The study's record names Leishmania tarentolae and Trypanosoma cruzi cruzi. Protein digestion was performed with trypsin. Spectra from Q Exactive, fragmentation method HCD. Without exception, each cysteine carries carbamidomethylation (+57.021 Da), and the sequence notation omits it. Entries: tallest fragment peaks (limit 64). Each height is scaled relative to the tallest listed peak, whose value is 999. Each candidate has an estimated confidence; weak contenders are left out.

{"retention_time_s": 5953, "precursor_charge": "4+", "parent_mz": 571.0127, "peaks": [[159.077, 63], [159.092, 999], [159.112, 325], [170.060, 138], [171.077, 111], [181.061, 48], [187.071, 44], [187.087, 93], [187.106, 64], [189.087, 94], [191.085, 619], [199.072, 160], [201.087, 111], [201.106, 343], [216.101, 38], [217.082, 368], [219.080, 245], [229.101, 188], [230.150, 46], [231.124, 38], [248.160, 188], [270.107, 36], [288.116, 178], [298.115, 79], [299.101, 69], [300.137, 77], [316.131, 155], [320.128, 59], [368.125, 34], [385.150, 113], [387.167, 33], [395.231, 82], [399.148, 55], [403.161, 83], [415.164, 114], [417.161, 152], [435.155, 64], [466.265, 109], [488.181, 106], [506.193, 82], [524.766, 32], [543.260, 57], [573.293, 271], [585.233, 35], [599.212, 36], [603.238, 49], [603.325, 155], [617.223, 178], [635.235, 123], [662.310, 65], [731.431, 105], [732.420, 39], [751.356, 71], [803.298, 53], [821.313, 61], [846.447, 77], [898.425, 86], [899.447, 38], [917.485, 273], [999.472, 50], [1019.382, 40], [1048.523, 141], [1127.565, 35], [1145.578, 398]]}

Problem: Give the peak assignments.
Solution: y2 +TK (248.160) | y3 +F (395.231) | y4 +A (466.265) | y5 +H (603.325) | y7 +DK (846.447) | y8 +A (917.485) | y9 +M (1048.523) | y9^2 (524.766) | y10 +P (1145.578) | y10^2 (573.293) | b2 +SM (219.080) | b3 +T (320.128) | b4 +D (435.155) | b5 +A (506.193) | b6 +E (635.235) | b7 +W (821.313) | y2-H2O (230.150) | y10-H2O (1127.565) | b5-H2O (488.181) | b6-H2O (617.223) | b7-H2O (803.298) | b9-H2O (1019.382) | a2 (191.085) | DA-CO internal (159.077) | SV-CO internal (159.112) | DA internal (187.071) | SV internal (187.106) | TD-CO internal (189.087) | TD-H2O internal (199.072) | AE internal (201.087) | PM-CO internal (201.106) | TD internal (217.082) | PM internal (229.101) | PMA internal (300.137) | EW internal (316.131) | WES-H2O internal (385.150) | AEW internal (387.167) | WES internal (403.161) | PMAD internal (415.164) | TDAE internal (417.161) | PMADK internal (543.260) | imm(W) (159.092)

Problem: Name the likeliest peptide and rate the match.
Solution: SMTDAEWESVPMADKHAFTK (0.99)

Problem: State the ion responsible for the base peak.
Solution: At m/z 159.092 the ion is imm(W), which denotes the immonium ion of tryptophan.